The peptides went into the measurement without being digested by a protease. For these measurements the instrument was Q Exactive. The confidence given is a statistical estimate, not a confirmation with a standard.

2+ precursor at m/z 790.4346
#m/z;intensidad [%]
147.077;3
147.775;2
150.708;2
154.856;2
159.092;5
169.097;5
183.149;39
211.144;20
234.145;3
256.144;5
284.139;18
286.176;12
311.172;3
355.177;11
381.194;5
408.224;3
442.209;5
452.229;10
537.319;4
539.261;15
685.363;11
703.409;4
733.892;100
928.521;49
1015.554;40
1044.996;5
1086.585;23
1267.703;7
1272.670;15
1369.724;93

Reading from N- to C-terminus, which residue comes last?
Residue: serine (S).

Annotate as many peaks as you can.
159.092: imm(W); 183.149: a2; 211.144: b2; 256.144: int(PW-CO); 284.139: int(PW); 355.177: int(PWA); 381.194: int(PPW); 442.209: int(PWAS); 452.229: int(PPWA); 539.261: int(PPWAS); 685.363: y12^2; 703.409: y6; 733.892: y13^2; 928.521: y8; 1015.554: y9; 1086.585: y10; 1272.670: y11; 1369.724: y12

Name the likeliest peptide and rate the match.
LPPWASPQTVQRLS [near certain]

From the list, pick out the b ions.
b2.